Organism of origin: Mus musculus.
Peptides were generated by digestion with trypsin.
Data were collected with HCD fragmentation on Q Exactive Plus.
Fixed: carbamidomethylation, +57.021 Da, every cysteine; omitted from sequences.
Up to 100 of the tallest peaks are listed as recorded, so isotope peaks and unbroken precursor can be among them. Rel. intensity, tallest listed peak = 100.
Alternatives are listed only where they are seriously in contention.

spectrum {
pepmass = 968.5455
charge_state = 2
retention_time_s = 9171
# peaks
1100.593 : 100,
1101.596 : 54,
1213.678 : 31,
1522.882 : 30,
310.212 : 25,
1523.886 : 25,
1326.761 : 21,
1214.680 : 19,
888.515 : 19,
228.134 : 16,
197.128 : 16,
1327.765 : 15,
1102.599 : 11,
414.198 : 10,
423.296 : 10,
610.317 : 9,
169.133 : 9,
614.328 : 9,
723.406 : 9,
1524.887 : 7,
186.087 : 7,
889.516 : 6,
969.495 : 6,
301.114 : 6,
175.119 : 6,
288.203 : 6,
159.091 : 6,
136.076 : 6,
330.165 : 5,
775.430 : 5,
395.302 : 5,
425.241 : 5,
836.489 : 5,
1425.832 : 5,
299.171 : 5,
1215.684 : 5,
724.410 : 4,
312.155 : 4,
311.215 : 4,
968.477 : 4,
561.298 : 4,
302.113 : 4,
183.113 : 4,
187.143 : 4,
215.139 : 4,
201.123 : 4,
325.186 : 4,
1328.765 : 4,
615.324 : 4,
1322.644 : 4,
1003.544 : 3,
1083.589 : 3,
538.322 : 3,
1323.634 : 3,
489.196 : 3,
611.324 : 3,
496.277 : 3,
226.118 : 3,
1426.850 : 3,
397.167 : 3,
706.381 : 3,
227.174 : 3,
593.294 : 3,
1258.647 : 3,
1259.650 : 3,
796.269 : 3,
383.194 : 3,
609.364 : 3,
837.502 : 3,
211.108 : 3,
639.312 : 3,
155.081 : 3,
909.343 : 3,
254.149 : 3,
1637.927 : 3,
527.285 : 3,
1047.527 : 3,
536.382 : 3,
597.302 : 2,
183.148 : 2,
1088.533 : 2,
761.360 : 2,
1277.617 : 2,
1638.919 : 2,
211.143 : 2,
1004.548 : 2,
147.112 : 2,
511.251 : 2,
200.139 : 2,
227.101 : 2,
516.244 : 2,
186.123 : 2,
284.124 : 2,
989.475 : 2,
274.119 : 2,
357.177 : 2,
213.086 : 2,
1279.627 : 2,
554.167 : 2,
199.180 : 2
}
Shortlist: {"INADPVLLPN(deam)ITLGSEIR": 0.99}
Formula: C86H146N22O28 | Calculated mass: 1935.0677 Da | Cleavages seen: 13 of 17 | From protein: Metabotropic glutamate receptor 1 (Grm1, P97772) | Residues: 89-106 | Taxon: Mus musculus | Observed mass: 1935.076 Da | Residues whose order the peaks leave open: I1-N2, T12-L13, G14-E16
Fragment ions:
mz,ion
175.119,y1
288.203,y2
561.298,y5
775.430,y7
888.515,y8
1003.544,y9
1100.593,y10
1213.678,y11
1326.761,y12
1425.832,y13
1522.882,y14
228.134,b2
299.171,b3
414.198,b4
511.251,b5
610.317,b6
723.406,b7
836.489,b8
211.108,b2-NH3
593.294,b6-NH3
706.381,b7-NH3
200.139,a2
169.133,PV-CO internal
183.148,LP-CO internal
186.087,NA internal
187.143,IT-CO internal
197.128,PV internal
199.180,LL-CO internal
211.143,LP internal
213.086,DP internal
215.139,IT internal
227.174,LL internal
284.124,ADP internal
301.114,NAD internal
310.212,PVL internal
312.155,DPV internal
330.165,N(deam)IT internal
383.194,ADPV internal
423.296,PVLL internal
425.241,DPVL internal
311.215,PVL internal isotope
611.324,b6 isotope
724.410,b7 isotope
889.516,y8 isotope
1004.548,y9 isotope
1101.596,y10 isotope
1102.599,y10 2nd isotope
1214.680,y11 isotope
1215.684,y11 2nd isotope
1327.765,y12 isotope
1328.765,y12 2nd isotope
1523.886,y14 isotope
1524.887,y14 2nd isotope